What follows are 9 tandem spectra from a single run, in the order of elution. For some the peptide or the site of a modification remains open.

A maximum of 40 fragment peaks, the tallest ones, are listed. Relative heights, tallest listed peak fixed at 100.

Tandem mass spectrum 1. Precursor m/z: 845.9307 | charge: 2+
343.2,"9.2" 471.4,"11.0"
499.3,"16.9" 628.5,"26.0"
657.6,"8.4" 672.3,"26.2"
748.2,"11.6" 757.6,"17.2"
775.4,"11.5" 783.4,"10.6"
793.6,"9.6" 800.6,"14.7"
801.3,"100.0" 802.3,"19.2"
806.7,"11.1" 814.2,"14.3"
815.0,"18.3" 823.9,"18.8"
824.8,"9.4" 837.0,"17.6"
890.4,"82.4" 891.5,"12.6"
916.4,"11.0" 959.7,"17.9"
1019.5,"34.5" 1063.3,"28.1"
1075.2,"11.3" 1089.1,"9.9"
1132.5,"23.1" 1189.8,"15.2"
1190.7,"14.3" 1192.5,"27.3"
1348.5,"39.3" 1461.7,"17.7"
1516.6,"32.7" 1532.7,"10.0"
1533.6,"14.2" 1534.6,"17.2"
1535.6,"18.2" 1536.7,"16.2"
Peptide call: [+229.1629]-LGVEFDEITADD[-18.0106]R
Confidence: outside chance
Other possibilities: [+229.1629]-LGVEFDEITAD[-18.0106]DR (outside chance); [+229.1629]-LGVEFDEIT[-18.0106]ADDR (outside chance)
Annotated peaks, taking the likeliest candidate:
| m/z | ion |
|---|---|
| 672.3 | y6 |
| 801.3 | y7 +E |
| 916.4 | y8 +D |
| 1063.3 | y9 +F |
| 1192.5 | y10 +E |
| 1348.5 | y12 +GV |
| 343.2 | b1 +[+229.1629]-L |
| 499.3 | b3 +GV |
| 628.5 | b4 +E |
| 775.4 | b5 +F |
| 890.4 | b6 +D |
| 1019.5 | b7 +E |
| 1132.5 | b8 +I |
| 1516.6 | b12 |
| 471.4 | a3 |
| 837.0 | p-H2O 2+ |
| 802.3 | y7 13C |
| 891.5 | b6 13C |

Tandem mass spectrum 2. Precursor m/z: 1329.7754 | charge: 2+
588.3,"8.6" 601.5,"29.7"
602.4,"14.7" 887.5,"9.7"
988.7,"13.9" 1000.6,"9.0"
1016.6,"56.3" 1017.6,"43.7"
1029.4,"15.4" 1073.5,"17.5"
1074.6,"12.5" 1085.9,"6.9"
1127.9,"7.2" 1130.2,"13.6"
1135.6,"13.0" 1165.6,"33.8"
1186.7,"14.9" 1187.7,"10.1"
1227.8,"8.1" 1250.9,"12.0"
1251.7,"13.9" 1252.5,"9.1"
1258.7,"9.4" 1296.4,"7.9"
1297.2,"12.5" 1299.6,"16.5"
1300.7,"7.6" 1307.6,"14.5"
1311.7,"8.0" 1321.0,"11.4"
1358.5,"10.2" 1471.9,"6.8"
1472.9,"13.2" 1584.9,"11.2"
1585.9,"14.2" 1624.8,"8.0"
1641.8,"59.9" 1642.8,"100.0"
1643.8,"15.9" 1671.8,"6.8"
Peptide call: [+229.1629]-VAGMAK[+229.1629]PNMIISVNGDLVTIR picked at isotope +1
Confidence: probable
Annotated peaks:
| m/z | ion |
|---|---|
| 601.5 | y5 |
| 887.5 | y8 +NGD |
| 1073.5 | y10 +SV |
| 1186.7 | y11 +I |
| 1299.6 | y12 +I |
| 1641.8 | y15 +PNM |
| 1000.6 | y16 2+ +K[+229.1629] |
| 1165.6 | y20 2+ |
| 588.3 | b4 |
| 1016.6 | b6 +AK[+229.1629] |
| 1227.8 | b8 +PN |
| 1358.5 | b9 +M |
| 1471.9 | b10 +I |
| 1584.9 | b11 +I |
| 1671.8 | b12 +S |
| 1624.8 | y15-NH3 |
| 988.7 | a6 |
| 1321.0 | p-NH3 2+ |
| 602.4 | y5 13C |
| 1017.6 | b6 13C |
| 1074.6 | y10 13C |
| 1187.7 | y11 13C |
| 1300.7 | y12 13C |

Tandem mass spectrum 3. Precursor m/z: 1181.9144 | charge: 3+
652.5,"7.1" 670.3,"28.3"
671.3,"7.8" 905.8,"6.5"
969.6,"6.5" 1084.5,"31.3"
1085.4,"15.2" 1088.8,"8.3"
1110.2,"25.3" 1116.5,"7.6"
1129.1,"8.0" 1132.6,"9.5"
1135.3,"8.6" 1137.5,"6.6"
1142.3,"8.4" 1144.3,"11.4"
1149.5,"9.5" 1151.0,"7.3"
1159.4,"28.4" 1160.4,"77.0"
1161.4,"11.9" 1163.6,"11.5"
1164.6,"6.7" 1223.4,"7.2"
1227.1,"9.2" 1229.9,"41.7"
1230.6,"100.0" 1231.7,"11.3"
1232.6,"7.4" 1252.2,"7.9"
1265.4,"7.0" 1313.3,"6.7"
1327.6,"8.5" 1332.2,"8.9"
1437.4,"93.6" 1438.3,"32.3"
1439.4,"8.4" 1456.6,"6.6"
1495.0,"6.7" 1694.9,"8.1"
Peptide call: [+229.1629]-SHTDPAMDPVEFC[+125.0477]SEAFQRPYQYLK[+229.1629] picked at isotope +1
Confidence: probable
Annotated peaks:
| m/z | ion |
|---|---|
| 652.5 | y3 +YLK[+229.1629] |
| 1230.6 | y17 2+ |
| 1437.4 | y21 2+ |
| 1495.0 | y22 2+ +D |
| 670.3 | b4 |
| 969.6 | b7 +PAM |
| 1084.5 | b8 +D |
| 1110.2 | b17 2+ |
| 1252.2 | b19 2+ +QR |
| 1163.6 | b9-H2O |
| 671.3 | b4 13C |
| 1085.4 | b8 13C |
| 1164.6 | b9-H2O 13C |

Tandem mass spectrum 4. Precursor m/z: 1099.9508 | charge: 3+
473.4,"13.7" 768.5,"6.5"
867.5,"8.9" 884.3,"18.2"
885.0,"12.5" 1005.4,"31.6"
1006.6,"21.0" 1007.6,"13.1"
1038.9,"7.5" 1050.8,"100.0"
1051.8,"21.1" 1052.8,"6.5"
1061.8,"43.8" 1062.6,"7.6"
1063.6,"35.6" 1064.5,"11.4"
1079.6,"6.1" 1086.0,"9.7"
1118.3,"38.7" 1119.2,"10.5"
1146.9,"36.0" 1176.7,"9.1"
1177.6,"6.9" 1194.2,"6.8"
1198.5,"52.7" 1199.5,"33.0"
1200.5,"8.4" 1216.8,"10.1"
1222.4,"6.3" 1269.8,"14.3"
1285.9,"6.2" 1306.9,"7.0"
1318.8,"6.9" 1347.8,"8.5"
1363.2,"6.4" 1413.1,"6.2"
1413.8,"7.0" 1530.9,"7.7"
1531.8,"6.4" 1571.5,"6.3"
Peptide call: [+229.1629]-DFIYVSQ[+0.9840]DPK[+229.1629]DQLLLGPTYATPK[+229.1629]
Confidence: favoured
Other possibilities: [+229.1629]-DFIYVSQDPK[+229.1629]DQ[+0.9840]LLLGPTYATPK[+229.1629] (outside chance)
Annotated peaks, taking the likeliest candidate:
| m/z | ion |
|---|---|
| 473.4 | y2 +PK[+229.1629] |
| 1006.6 | y7 |
| 1063.6 | y8 +G |
| 1176.7 | y9 +L |
| 1530.9 | y12 +QLL |
| 1050.8 | y15 2+ +PK[+229.1629]D |
| 768.5 | b4 |
| 867.5 | b5 +V |
| 1198.5 | b8 +SQ[+0.9840]D |
| 884.3 | b11 2+ +PK[+229.1629]D |
| 1005.4 | b13 2+ +QL |
| 1061.8 | b14 2+ +L |
| 1118.3 | b15 2+ +L |
| 1146.9 | b16 2+ +G |
| 1363.2 | b20 2+ |
| 1007.6 | y7 13C |
| 1064.5 | y8 13C |
| 1177.6 | y9 13C |
| 1199.5 | b8 13C |
| 1531.8 | y12 13C |

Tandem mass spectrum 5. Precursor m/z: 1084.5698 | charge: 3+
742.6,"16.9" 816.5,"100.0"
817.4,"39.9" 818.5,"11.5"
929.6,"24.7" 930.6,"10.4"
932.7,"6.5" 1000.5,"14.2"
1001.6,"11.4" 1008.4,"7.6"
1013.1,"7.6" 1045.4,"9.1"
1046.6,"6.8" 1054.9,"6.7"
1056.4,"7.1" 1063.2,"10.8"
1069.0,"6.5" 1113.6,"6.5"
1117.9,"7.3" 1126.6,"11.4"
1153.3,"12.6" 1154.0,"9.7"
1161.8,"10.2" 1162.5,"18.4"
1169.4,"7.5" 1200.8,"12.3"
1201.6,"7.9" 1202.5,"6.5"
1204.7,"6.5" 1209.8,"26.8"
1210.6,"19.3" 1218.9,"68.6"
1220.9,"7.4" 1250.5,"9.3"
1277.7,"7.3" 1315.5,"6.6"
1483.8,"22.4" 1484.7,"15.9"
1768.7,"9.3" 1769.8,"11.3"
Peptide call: NADLHSGTELIVDNSMAPASDLALPLETK[+229.1629]
Confidence: probable
Annotated peaks:
| m/z | ion |
|---|---|
| 816.5 | y5 |
| 929.6 | y6 +L |
| 1000.5 | y7 +A |
| 1113.6 | y8 +L |
| 1483.8 | y12 |
| 742.6 | y12 2+ |
| 1250.5 | b12 |
| 1768.7 | b17 |
| 1126.6 | b22 2+ |
| 1162.5 | b23 2+ +A |
| 1218.9 | b24 2+ +L |
| 1209.8 | b24-H2O 2+ or b24-NH3 2+ |
| 817.4 | y5 13C |
| 930.6 | y6 13C |
| 1484.7 | y12 13C |
| 1769.8 | b17 13C |

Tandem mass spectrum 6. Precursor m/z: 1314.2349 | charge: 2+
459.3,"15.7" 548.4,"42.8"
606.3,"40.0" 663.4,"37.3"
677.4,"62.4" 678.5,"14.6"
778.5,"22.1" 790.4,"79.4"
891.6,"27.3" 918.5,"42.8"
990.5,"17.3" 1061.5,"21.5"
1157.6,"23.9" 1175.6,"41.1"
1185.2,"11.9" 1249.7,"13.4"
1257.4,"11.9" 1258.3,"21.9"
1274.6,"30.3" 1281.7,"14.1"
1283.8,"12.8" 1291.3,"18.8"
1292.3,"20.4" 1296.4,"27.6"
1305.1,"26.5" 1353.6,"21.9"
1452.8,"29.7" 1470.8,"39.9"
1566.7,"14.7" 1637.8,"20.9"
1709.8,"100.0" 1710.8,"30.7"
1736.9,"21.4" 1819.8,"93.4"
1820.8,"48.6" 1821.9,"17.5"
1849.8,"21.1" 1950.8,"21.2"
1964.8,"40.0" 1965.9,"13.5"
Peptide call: [+229.1629]-ASAFALQE[-18.0106]QPVVNAVIDDATK[+229.1629]
Confidence: probable
Annotated peaks:
| m/z | ion |
|---|---|
| 548.4 | y3 +ATK[+229.1629] |
| 663.4 | y4 +D |
| 778.5 | y5 +D |
| 891.6 | y6 +I |
| 990.5 | y7 +V |
| 1061.5 | y8 +A |
| 1175.6 | y9 +N |
| 1274.6 | y10 +V |
| 1470.8 | y12 +PV |
| 1709.8 | y14 +E[-18.0106]Q |
| 459.3 | b3 +[+229.1629]-ASA |
| 606.3 | b4 +F |
| 677.4 | b5 +A |
| 790.4 | b6 +L |
| 918.5 | b7 +Q |
| 1157.6 | b9 +E[-18.0106]Q |
| 1353.6 | b11 +PV |
| 1452.8 | b12 +V |
| 1637.8 | b14 +NA |
| 1736.9 | b15 +V |
| 1305.1 | p-H2O 2+ |
| 678.5 | b5 13C |
| 1710.8 | y14 13C |

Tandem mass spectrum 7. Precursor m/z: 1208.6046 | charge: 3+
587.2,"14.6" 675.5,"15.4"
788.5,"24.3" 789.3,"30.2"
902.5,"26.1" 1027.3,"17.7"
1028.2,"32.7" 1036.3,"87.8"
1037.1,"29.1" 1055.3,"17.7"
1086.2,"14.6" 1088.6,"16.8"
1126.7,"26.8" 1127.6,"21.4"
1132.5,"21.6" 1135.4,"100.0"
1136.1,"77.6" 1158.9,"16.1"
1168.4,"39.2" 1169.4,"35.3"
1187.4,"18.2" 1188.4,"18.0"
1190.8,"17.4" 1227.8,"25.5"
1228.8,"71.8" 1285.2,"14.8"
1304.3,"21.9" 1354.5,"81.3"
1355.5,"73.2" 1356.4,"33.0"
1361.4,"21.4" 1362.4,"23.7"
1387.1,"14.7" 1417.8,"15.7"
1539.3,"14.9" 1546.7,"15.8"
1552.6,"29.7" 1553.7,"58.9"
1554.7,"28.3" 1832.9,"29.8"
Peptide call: [+229.1629]-ASDFSDMANWPTPGELVNTGSQSVINQGNK[+229.1629] picked at isotope +1
Confidence: uncertain
Other possibilities: [+229.1629]-ASDFSDMAN[+0.9840]WPTPGELVNTGSQSVINQGNK[+229.1629] (outside chance); [+229.1629]-ASDFSDMANWPTPGELVN[+0.9840]TGSQSVINQGNK[+229.1629] (outside chance)
Annotated peaks, taking the likeliest candidate:
| m/z | ion |
|---|---|
| 675.5 | y4 |
| 789.3 | y5 +N |
| 902.5 | y6 +I |
| 1088.6 | y8 +SV |
| 788.5 | y13 2+ |
| 1036.3 | y18 2+ |
| 1135.4 | y20 2+ +PT |
| 1285.2 | y22 2+ +NW |
| 1168.4 | b9 |
| 1354.5 | b10 +W |
| 1552.6 | b12 +PT |
| 1132.5 | b19 2+ |
| 1361.4 | b24 2+ |
| 1417.8 | b25 2+ +I |
| 1169.4 | b9 13C |
| 1355.5 | b10 13C |

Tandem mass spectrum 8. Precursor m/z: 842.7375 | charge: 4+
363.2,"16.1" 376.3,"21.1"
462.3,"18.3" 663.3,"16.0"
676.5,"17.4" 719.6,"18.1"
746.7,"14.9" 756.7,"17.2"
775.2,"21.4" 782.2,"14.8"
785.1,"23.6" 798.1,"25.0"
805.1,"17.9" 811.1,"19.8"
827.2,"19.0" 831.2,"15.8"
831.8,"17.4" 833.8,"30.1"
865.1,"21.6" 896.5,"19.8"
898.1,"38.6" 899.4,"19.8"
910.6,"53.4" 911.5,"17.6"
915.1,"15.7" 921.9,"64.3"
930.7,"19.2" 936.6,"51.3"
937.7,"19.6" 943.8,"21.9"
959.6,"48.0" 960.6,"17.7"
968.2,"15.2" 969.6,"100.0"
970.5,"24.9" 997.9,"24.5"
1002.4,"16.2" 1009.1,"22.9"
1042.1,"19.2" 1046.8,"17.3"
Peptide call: no peptide assigned

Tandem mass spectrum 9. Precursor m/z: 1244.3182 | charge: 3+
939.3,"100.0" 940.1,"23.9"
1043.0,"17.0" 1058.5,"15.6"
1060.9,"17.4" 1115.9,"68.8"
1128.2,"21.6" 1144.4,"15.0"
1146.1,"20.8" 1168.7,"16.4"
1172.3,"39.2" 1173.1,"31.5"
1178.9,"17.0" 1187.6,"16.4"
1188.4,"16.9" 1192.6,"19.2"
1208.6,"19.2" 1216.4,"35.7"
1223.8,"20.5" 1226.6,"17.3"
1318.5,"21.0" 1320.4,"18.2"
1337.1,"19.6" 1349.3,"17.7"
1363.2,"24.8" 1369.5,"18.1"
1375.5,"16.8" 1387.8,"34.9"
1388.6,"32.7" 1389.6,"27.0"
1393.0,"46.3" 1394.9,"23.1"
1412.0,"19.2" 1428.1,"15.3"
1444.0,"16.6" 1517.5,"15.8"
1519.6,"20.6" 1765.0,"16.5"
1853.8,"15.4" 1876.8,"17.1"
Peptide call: [+229.1629]-K[+229.1629]LELADYLC[+125.0477]EDPQQLSLEDTFSTMK[+229.1629] picked at isotope +1
Confidence: favoured
Annotated peaks:
| m/z | ion |
|---|---|
| 1058.5 | y7 |
| 1187.6 | y8 +E |
| 1387.8 | y10 +SL |
| 1853.8 | y14 |
| 1394.9 | y21 2+ |
| 1876.8 | b11 |
| 939.3 | b11 2+ |
| 1115.9 | b14 2+ +PQQ |
| 1172.3 | b15 2+ +L |
| 1337.1 | b18 2+ +SLE |
| 1388.6 | y10 13C |

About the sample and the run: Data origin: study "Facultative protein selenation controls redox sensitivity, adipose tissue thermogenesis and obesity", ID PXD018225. This one is from Mus musculus. enzyme=trypsin. Instrument: LTQ Orbitrap Velos; fragmentation: CID. MS2 resolution: low (0.5 m/z tolerance).